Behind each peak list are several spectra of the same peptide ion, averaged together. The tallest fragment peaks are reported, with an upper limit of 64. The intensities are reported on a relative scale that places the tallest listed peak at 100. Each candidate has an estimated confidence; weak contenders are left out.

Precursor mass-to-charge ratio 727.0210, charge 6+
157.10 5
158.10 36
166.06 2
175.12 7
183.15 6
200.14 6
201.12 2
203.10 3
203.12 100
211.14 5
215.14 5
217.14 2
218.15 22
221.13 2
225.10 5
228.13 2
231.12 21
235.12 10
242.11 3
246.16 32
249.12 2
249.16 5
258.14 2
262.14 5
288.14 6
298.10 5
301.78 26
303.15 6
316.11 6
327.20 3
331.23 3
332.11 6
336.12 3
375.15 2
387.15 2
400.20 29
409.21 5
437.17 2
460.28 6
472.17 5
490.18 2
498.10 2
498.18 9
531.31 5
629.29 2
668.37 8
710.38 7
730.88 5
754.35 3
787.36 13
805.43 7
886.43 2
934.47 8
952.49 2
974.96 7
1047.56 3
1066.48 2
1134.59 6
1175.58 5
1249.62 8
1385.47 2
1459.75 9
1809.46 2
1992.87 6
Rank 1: LLAQDN(deam)FSARGIM(ox)QQM(ox)NVKMVGTTDDPIDSLEHHAEIAK (prob. 25%); or LLAQDNFSARGIM(ox)QQM(ox)N(deam)VKMVGTTDDPIDSLEHHAEIAK (prob. 25%); or LLAQDN(deam)FSARGIM(ox)QQMNVKM(ox)VGTTDDPIDSLEHHAEIAK (prob. 20%); or LLAQDN(deam)FSARGIMQQM(ox)NVKM(ox)VGTTDDPIDSLEHHAEIAK (prob. 15%)
Protein match: Uronate isomerase (uxaC, P0A8G3)
Protein positions: 134-172
Protein's organism: Escherichia coli
Explained peaks, assuming the first: 218.15 y(2) | 1459.75 y(13) | 1249.62 y(11) | 934.47 y(8) | 668.37 y(6) | 805.43 y(7) | 974.96 y(18)²⁺ | 1134.59 y(10) | 460.28 y(4) | 200.14 y(2)-H2O | 531.31 y(5) | 331.23 y(3) | 1047.56 y(9) | 201.12 y(2)-NH3

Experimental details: Species sampled: Escherichia coli. Fragmentation = HCD.